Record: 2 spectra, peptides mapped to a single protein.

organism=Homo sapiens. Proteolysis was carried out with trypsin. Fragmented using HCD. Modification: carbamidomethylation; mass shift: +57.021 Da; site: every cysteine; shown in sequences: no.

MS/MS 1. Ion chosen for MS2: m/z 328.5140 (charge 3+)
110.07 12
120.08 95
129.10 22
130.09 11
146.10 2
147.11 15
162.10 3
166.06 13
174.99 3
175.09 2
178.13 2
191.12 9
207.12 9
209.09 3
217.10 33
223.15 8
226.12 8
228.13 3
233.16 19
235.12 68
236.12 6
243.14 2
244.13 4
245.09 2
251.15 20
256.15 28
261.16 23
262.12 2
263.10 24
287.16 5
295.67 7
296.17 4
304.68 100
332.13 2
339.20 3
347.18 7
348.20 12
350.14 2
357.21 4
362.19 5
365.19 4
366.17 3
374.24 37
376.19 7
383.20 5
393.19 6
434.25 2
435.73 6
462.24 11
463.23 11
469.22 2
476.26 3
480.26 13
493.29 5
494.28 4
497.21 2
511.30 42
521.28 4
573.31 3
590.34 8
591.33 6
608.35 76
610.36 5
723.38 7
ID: IFN[Deamidated]PHLNK
Confidence: 99%
Close rivals: none
What each peak is: 147.11 [y1] | 374.24 [y3] | 511.30 [y4] | 256.15 [y4(2+)] | 608.35 [y5] | 304.68 [y5(2+)] | 435.73 [y7(2+)] | 261.16 [b2] | 376.19 [b3] | 723.38 [b6] | 362.19 [b6(2+)] | 129.10 [y1-18] | 130.09 [y1-17] | 243.14 [y2-18] | 244.13 [y2-17] | 357.21 [y3-17] | 493.29 [y4-18] | 494.28 [y4-17] | 591.33 [y5-17] | 296.17 [y5-17(2+)] | 233.16 [a2] | 223.15 [internal HL-28] | 228.13 [internal LN] | 251.15 [internal HL] | 263.10 [internal FN[Deamidated]] | 348.20 [internal PHL] | 350.14 [internal N[Deamidated]PH] | 365.19 [internal HLN] | 462.24 [internal PHLN] | 463.23 [internal N[Deamidated]PHL] | 497.21 [internal FN[Deamidated]PH] | 110.07 [immonium H] | 120.08 [immonium F]

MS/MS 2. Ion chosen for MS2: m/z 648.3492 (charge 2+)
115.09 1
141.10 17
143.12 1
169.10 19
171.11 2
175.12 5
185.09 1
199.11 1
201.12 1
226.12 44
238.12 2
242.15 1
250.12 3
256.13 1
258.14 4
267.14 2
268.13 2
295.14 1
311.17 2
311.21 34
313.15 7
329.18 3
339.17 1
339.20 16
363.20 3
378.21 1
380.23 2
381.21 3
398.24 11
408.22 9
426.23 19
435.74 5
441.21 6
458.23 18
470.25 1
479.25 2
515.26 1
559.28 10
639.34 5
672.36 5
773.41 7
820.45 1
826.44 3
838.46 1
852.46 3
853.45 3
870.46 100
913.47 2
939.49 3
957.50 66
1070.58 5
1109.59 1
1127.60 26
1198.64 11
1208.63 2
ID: PAGLSPTLTPGER
Confidence: 99%
Close rivals: none
What each peak is: 175.12 [y1] | 458.23 [y4] | 559.28 [y5] | 672.36 [y6] | 773.41 [y7] | 870.46 [y8] | 435.74 [y8(2+)] | 957.50 [y9] | 479.25 [y9(2+)] | 1070.58 [y10] | 1127.60 [y11] | 1198.64 [y12] | 169.10 [b2] | 226.12 [b3] | 339.20 [b4] | 426.23 [b5] | 838.46 [b9] | 441.21 [y4-17] | 378.21 [y7-18(2+)] | 852.46 [y8-18] | 939.49 [y9-18] | 470.25 [y9-18(2+)] | 1109.59 [y11-18] | 408.22 [b5-18] | 820.45 [b9-18] | 141.10 [a2] | 311.21 [a4] | 398.24 [a5] | 639.34 [precursor-18(2+)] | 143.12 [internal GL-28] | 171.11 [internal GL] | 185.09 [internal SP] | 199.11 [internal PT] | 201.12 [internal LS] | 238.12 [internal TPG-18] | 242.15 [internal AGL] | 256.13 [internal TPG] | 258.14 [internal GLS] | 329.18 [internal AGLS]

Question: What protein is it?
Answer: Transcription cofactor vestigial-like protein 4 (VGLL4, Q14135).

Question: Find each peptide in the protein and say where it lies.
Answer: IFNPHLNK (80-87), PAGLSPTLTPGER (145-157).

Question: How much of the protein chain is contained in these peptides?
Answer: covered=21; length=290 residues; coverage=7%